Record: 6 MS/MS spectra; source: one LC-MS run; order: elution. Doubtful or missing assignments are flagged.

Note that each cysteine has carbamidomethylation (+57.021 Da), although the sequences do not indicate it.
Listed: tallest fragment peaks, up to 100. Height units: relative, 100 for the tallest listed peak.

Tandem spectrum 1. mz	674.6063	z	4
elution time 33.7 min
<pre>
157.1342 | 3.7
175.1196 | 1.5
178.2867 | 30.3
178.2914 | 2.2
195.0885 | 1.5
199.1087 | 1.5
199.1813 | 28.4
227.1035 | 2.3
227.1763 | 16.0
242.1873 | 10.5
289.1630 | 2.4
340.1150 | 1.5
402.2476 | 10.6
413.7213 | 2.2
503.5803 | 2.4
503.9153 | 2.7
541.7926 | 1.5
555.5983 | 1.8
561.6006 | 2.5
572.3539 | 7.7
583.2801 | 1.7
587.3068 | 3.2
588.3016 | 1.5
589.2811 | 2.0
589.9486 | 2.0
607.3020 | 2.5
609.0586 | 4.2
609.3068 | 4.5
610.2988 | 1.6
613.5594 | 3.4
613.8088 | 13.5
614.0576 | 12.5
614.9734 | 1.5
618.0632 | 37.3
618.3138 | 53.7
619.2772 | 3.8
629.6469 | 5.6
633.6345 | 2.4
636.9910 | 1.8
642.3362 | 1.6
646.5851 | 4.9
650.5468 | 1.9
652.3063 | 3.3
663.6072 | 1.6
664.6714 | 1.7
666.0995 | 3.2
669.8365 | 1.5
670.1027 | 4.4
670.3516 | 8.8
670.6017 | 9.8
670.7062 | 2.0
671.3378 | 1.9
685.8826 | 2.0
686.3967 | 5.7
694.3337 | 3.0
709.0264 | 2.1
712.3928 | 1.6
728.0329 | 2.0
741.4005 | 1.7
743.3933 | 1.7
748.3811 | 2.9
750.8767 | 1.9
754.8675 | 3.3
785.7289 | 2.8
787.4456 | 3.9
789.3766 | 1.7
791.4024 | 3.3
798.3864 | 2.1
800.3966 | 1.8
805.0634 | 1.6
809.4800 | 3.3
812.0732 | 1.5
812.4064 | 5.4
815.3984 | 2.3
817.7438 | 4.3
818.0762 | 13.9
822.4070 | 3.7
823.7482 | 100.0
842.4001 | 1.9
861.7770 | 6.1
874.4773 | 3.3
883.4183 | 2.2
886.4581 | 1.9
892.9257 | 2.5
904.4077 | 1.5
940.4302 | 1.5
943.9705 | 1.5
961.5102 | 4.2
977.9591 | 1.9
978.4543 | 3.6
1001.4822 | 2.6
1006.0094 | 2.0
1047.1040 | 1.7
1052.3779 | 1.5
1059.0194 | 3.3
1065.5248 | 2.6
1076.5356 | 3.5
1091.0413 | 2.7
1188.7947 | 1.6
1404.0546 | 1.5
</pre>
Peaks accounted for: 175.1196 -> y1; 199.1087 -> internal-PE-CO; 199.1813 -> a2; 227.1035 -> internal-PE; 227.1763 -> b2; 242.1873 -> internal-LK; 289.1630 -> y2; 402.2476 -> y3; 572.3539 -> y5; 607.3020 -> y11++; 618.0632 -> y22++++; 618.3138 -> y22++++ isotope; 629.6469 -> y17+++; 636.9910 -> b17+++; 670.1027 -> parent-H2O++++; 670.3516 -> parent-NH3++++; 670.6017 -> parent-NH3++++ isotope; 686.3967 -> y6; 694.3337 -> y13++; 748.3811 -> y20+++; 750.8767 -> y14++; 787.4456 -> y7; 791.4024 -> y21+++; 809.4800 -> b7; 822.4070 -> y15++; 823.7482 -> y22+++; 874.4773 -> y8; 886.4581 -> y16++; 943.9705 -> y17++; 961.5102 -> y9; 1001.4822 -> y18++; 1065.5248 -> y19++; 1076.5356 -> y10; 1091.0413 -> b20++
Proposed sequence: ILPELKDDKE[Methyl]ISSHDSSTNGLINR
Confidence in the match: fair, 70%
Close rivals: ILPELKDDK[Methyl]EISSHDSSTNGLINR, speculative, 10%; ILPELKDD[Methyl]KEISSHDSSTNGLINR, speculative, 5%

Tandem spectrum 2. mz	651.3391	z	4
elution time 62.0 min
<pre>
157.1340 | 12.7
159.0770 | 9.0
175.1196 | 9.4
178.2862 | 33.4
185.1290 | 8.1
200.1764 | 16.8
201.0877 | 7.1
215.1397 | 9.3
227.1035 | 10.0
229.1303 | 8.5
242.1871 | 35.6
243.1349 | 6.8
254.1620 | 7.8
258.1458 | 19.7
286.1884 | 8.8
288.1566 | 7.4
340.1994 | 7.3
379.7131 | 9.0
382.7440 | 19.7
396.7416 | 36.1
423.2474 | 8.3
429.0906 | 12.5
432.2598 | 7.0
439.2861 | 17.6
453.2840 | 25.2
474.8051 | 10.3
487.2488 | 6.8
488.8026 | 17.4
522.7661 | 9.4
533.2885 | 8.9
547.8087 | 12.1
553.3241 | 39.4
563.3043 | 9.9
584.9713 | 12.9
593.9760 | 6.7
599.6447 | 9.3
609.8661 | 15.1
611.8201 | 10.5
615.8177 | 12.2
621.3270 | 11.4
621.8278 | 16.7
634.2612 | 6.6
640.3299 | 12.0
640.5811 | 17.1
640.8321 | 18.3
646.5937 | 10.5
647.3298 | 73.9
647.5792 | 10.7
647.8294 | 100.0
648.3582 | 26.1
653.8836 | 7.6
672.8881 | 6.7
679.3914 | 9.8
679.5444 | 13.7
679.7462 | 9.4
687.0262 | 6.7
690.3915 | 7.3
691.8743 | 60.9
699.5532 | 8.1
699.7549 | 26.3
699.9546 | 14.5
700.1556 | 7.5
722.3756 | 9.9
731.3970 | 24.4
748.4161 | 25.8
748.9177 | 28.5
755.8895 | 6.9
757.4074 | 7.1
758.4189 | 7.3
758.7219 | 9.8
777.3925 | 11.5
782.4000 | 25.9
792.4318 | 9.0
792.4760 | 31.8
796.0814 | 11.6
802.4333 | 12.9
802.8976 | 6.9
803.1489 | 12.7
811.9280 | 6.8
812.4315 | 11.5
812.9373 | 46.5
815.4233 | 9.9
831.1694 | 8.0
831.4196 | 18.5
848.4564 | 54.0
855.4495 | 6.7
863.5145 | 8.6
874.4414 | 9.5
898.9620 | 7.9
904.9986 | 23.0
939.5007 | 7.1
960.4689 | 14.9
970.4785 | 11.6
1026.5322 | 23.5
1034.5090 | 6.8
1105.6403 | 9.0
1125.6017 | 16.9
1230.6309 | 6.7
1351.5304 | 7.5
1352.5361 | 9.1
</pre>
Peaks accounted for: 159.0770 -> b2; 258.1458 -> b3; 286.1884 -> y2; 423.2474 -> y3; 611.8201 -> y22++++; 615.8177 -> b12++; 758.7219 -> y20+++; 782.4000 -> y21+++; 811.9280 -> y14++; 812.4315 -> y14++ isotope; 815.4233 -> y22+++; 855.4495 -> y7; 874.4414 -> b17++; 960.4689 -> b19++; 970.4785 -> y8; 1230.6309 -> b12
Proposed sequence: SAVASEVAHQLHAAFLDGDFLHPR[Methyl]
Confidence in the match: speculative, 30%

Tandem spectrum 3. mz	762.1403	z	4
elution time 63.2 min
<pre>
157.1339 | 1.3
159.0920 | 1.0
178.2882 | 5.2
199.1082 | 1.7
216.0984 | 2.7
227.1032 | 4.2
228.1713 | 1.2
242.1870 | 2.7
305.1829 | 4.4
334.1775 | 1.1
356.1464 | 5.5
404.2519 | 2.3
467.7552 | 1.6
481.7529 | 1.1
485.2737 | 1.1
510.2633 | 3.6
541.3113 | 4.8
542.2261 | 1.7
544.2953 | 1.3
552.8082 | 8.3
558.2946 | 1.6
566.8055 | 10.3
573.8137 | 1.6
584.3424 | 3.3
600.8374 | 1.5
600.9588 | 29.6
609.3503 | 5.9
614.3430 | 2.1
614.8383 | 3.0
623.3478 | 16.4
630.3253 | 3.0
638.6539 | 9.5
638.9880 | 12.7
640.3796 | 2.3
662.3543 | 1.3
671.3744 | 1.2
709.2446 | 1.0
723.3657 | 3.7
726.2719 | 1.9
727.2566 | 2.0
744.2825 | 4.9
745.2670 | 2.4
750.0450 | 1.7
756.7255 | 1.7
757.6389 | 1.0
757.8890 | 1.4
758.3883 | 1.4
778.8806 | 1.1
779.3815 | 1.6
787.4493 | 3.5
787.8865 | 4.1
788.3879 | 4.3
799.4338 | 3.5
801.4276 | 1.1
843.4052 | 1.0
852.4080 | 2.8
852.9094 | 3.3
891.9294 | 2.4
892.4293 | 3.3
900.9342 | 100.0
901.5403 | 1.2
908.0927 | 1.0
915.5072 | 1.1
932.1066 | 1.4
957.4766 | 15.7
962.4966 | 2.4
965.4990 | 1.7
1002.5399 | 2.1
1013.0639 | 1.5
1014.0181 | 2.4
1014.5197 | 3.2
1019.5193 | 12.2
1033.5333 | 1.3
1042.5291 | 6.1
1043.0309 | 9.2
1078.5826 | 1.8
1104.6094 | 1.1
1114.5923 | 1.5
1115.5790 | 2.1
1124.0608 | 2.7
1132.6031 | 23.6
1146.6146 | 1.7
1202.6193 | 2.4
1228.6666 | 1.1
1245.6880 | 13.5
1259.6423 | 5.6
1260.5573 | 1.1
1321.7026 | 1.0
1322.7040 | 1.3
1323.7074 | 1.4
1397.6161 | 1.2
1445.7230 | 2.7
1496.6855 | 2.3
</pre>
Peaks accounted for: 159.0920 -> immonium W; 199.1082 -> internal-PE-CO; 216.0984 -> internal-SQ; 227.1032 -> internal-PE; 228.1713 -> b2; 305.1829 -> y3; 334.1775 -> internal-YGI; 356.1464 -> internal-PEE; 404.2519 -> y4; 481.7529 -> b8++; 485.2737 -> internal-KNEL; 510.2633 -> b9++; 541.3113 -> y5; 542.2261 -> internal-PEEW; 558.2946 -> b10-NH3++; 566.8055 -> b10++; 584.3424 -> b5; 600.9588 -> y16+++; 614.3430 -> b11-H2O++; 614.8383 -> b11-NH3++; 623.3478 -> b11++; 630.3253 -> y12++; 638.6539 -> y17+++; 638.9880 -> y17+++ isotope; 640.3796 -> y6; 671.3744 -> b6; 723.3657 -> y13++; 757.6389 -> parent-H2O++++; 757.8890 -> parent-NH3++++; 778.8806 -> y14-H2O++; 779.3815 -> y14-H2O++ isotope; 787.4493 -> y7; 787.8865 -> y14++; 788.3879 -> y14++ isotope; 799.4338 -> b7; 843.4052 -> y15-H2O++; 852.4080 -> y15++; 852.9094 -> y15++ isotope; 891.9294 -> y16-H2O++; 892.4293 -> y16-NH3++; 900.9342 -> y16++; 915.5072 -> y8; 957.4766 -> y17++; 962.4966 -> b8; 1002.5399 -> y9; 1014.0181 -> y18++; 1014.5197 -> y18++ isotope; 1019.5193 -> b9; 1033.5333 -> y19-H2O++; 1042.5291 -> y19++; 1043.0309 -> y19++ isotope; 1104.6094 -> a10; 1114.5923 -> b10-H2O; 1115.5790 -> b10-NH3; 1124.0608 -> y20++; 1132.6031 -> b10; 1202.6193 -> y11; 1228.6666 -> b11-NH3; 1245.6880 -> b11; 1259.6423 -> y12; 1445.7230 -> y13
Proposed sequence: VKNELSQYGILPEEWGGE[Methyl]SQFVHVSAK
Confidence in the match: good, 85%
Mods: methylation on E18 | Molecular formula: C138H209N35O43 | Precursor mass error: +2.5 ppm | Cleavages seen: 20 of 26

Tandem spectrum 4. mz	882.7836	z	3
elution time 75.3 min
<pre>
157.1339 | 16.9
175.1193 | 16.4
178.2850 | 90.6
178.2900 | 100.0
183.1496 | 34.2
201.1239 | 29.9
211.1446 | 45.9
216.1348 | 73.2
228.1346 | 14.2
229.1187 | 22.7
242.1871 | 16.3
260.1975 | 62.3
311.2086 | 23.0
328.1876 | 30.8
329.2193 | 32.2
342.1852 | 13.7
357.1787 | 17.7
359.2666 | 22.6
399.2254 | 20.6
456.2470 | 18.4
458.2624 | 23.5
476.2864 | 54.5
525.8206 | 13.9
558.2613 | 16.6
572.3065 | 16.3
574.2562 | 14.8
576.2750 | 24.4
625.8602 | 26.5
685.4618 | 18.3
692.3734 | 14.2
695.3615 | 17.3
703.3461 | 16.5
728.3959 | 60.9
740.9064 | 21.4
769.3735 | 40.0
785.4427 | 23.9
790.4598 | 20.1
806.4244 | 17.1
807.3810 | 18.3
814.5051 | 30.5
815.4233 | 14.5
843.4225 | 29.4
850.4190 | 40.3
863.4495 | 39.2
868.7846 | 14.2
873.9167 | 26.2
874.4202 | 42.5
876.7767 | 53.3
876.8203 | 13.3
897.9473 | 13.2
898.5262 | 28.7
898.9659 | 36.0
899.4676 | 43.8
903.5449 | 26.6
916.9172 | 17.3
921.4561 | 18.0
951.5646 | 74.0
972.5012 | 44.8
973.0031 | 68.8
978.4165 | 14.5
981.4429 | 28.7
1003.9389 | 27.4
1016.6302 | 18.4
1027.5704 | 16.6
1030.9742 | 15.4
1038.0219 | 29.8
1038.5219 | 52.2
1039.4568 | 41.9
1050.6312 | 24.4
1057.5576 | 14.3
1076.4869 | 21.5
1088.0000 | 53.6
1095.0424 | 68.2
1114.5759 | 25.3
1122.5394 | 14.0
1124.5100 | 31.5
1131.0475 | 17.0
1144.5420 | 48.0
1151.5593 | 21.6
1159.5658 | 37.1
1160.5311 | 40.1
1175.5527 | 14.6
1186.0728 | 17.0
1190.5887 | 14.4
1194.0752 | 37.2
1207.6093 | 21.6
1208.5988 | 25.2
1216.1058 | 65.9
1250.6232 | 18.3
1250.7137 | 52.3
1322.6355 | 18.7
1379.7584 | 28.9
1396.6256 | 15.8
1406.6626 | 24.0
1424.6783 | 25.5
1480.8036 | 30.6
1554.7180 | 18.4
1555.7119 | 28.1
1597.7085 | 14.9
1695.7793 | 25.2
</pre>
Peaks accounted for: 201.1239 -> internal-EV-CO; 216.1348 -> b2; 228.1346 -> internal-NI; 229.1187 -> internal-EV; 242.1871 -> y2-H2O; 260.1975 -> y2; 311.2086 -> b3-H2O; 329.2193 -> b3; 357.1787 -> internal-LEN; 359.2666 -> y3; 456.2470 -> internal-EVNI; 458.2624 -> b4; 476.2864 -> y8++; 525.8206 -> y9++; 572.3065 -> b5; 625.8602 -> y11++; 685.4618 -> y6; 703.3461 -> b6; 740.9064 -> y13++; 806.4244 -> y14++; 814.5051 -> y7; 850.4190 -> b7; 863.4495 -> y15++; 876.7767 -> parent-H2O+++; 898.9659 -> y16++; 899.4676 -> y16++ isotope; 916.9172 -> b16++; 921.4561 -> b8; 951.5646 -> y8; 972.5012 -> y17++; 973.0031 -> y17++ isotope; 981.4429 -> b17++; 1030.9742 -> b18++; 1038.0219 -> y18++; 1038.5219 -> y18++ isotope; 1050.6312 -> y9; 1088.0000 -> b19++; 1095.0424 -> y19++; 1144.5420 -> b20++; 1159.5658 -> y20++; 1194.0752 -> b21++; 1216.1058 -> y21++; 1250.6232 -> b22++; 1250.7137 -> y11; 1379.7584 -> y12; 1396.6256 -> b12; 1480.8036 -> y13; 1695.7793 -> b15
Proposed sequence: SKLENMFANMTEGE[Methyl]VHEVNIVLK
Confidence in the match: good, 90%
Mods: methylation on E14 | Molecular formula: C115H188N30O37S2 | Precursor mass error: +3.6 ppm | Cleavages seen: 20 of 22

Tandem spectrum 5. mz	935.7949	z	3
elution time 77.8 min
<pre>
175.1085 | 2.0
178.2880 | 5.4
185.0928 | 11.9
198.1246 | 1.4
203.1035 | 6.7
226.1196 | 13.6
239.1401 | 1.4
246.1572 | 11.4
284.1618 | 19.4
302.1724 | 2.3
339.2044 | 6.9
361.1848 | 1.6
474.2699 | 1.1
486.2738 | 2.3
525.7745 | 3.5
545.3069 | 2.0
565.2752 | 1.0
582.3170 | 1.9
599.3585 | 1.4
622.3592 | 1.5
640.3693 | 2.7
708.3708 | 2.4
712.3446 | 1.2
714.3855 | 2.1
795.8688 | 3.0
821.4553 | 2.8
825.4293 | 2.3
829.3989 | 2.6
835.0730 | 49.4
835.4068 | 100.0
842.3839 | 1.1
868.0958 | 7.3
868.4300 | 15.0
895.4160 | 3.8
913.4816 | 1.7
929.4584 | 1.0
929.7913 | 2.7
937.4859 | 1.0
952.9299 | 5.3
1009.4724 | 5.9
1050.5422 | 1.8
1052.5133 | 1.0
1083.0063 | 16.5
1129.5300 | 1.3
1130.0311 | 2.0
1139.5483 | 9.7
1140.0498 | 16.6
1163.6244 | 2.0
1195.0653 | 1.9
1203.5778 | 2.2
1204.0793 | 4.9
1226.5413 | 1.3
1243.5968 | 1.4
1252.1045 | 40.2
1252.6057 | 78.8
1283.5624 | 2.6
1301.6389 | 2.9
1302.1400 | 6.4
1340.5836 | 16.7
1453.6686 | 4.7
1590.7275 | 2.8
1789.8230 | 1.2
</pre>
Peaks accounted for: 175.1085 -> a2; 185.0928 -> b2-H2O; 203.1035 -> b2; 246.1572 -> y2; 284.1618 -> b3-H2O; 302.1724 -> b3; 339.2044 -> internal-PQI; 361.1848 -> y3; 474.2699 -> y4; 486.2738 -> internal-PQIF; 545.3069 -> y5; 599.3585 -> internal-PQIFI; 622.3592 -> b6-H2O; 640.3693 -> b6; 708.3708 -> y6; 714.3855 -> internal-PQIFID; 821.4553 -> y7; 835.4068 -> y22+++; 868.4300 -> y23+++; 929.7913 -> parent-H2O+++; 1140.0498 -> y20++; 1195.0653 -> y21-H2O++; 1204.0793 -> y21++; 1243.5968 -> y22-H2O++; 1252.6057 -> y22++; 1302.1400 -> y23++
Proposed sequence: TTVPQIFIDAQH[Oxidation]IGGCDDLYALDAR
Confidence in the match: speculative, 35%

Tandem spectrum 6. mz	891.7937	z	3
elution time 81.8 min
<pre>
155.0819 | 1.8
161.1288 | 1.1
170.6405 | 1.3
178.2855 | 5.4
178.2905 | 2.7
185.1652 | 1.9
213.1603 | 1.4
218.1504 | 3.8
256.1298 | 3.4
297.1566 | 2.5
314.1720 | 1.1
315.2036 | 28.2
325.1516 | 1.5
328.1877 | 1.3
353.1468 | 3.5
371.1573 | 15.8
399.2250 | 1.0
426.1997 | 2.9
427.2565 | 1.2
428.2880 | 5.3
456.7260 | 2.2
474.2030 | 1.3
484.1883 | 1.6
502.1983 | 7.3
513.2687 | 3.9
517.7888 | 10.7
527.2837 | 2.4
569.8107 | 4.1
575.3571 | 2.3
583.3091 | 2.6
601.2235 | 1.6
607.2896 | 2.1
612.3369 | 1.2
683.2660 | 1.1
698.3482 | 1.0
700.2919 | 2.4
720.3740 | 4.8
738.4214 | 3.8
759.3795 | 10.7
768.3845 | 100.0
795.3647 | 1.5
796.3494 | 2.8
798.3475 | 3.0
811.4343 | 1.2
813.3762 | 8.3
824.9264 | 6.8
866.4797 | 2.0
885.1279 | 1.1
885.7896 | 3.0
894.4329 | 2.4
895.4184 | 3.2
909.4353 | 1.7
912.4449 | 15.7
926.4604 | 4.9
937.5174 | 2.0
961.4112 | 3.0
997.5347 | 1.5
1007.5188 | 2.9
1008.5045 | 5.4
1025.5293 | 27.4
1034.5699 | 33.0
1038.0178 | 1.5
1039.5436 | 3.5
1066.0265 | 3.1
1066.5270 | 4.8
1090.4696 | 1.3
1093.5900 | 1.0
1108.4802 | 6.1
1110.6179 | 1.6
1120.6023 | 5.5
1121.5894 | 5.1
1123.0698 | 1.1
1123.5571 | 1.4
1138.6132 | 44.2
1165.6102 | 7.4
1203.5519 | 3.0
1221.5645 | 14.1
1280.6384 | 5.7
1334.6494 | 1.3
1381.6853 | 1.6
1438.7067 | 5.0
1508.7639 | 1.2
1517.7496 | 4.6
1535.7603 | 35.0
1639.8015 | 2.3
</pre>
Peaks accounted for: none made
Proposed sequence: unassigned

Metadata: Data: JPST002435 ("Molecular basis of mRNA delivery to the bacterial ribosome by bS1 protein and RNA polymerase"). Taxon: Escherichia coli. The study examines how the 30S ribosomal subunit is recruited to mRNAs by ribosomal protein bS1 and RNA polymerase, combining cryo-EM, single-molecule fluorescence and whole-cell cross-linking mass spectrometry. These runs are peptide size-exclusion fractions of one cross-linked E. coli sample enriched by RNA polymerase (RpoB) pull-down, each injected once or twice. The peptides result from digestion with trypsin. Instrument used: Orbitrap Fusion Lumos. Fragmentation used: HCD.